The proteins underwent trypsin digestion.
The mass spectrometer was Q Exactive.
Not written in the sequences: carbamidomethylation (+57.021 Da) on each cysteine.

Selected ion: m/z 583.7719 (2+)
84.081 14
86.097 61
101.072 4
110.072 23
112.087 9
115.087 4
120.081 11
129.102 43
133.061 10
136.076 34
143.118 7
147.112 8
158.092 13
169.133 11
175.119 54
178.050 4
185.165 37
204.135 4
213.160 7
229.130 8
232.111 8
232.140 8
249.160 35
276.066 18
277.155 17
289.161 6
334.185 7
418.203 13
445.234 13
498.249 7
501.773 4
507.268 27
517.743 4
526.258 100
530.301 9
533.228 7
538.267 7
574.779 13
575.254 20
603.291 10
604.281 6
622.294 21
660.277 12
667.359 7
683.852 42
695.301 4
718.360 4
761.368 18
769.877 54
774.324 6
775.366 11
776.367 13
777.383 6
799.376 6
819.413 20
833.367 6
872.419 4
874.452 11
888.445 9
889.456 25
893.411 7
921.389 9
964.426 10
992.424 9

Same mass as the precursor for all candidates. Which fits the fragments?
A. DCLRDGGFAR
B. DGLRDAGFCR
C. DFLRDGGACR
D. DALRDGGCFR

A

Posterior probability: 0.99
Ions assigned: 86.097: immonium L/I, 112.087: immonium R-NH3, 120.081: immonium F, 158.092: y1-NH3, 175.119: y1, 229.130: y2-NH3, 276.066: b2, 507.268: y5, 517.743: y9-NH3^2, 526.258: y9^2, 575.254: precursor-NH3^2, 604.281: y6-H2O, 622.294: y6, 660.277: b5, 761.368: y7-NH3, 774.324: b7, 874.452: y8-NH3, 921.389: b8, 964.426: a9, 992.424: b9